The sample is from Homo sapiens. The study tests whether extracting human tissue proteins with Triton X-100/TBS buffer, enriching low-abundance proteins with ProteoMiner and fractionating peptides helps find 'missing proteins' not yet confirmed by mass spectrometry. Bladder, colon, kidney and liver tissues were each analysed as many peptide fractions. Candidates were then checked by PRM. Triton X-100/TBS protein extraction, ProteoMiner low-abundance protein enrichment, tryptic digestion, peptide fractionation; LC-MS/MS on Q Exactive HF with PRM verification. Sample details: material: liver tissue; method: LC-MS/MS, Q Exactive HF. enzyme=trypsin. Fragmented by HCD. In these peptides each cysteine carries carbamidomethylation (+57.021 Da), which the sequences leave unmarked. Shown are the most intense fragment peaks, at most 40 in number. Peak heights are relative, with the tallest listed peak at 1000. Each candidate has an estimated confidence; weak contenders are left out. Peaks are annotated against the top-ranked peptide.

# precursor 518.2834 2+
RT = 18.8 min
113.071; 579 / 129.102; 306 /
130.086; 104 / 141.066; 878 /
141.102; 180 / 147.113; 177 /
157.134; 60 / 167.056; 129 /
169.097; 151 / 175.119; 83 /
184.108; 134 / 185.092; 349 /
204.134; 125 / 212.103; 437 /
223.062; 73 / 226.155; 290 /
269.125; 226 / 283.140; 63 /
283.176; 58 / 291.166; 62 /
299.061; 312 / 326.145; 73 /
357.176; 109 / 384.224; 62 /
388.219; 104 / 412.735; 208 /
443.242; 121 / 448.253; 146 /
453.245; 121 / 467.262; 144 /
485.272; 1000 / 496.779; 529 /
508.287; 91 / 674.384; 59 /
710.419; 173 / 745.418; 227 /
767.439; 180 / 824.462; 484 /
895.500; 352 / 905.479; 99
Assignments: 147.113 = y1 +K; 204.134 = y2 +G; 291.166 = y3 +S; 388.219 = y4 +P; 485.272 = y5 +P; 710.419 = y7 +PK; 767.439 = y8 +G; 384.224 = y8++; 824.462 = y9 +G; 412.735 = y9++; 895.500 = y10 +A; 448.253 = y10++; 141.066 = b1 +[Carbamyl]-P; 212.103 = b2 +A; 269.125 = b3 +G; 326.145 = b4 +G; 129.102 = y1-H2O; 130.086 = y1-NH3; 467.262 = y5-H2O; 113.071 = a1; 184.108 = a2; 185.092 = internal PS; 226.155 = internal PK; 283.140 = internal AGGP; 283.176 = internal GPK
Best match: [Carbamyl]-PAGGPKPPSGK
Estimated probability: 0.99
Modified residues: carbamylation on the N-terminus; Explained intensity: 74%; Cleavages seen: 9 of 10; Residues whose order the peaks leave open: P5-K6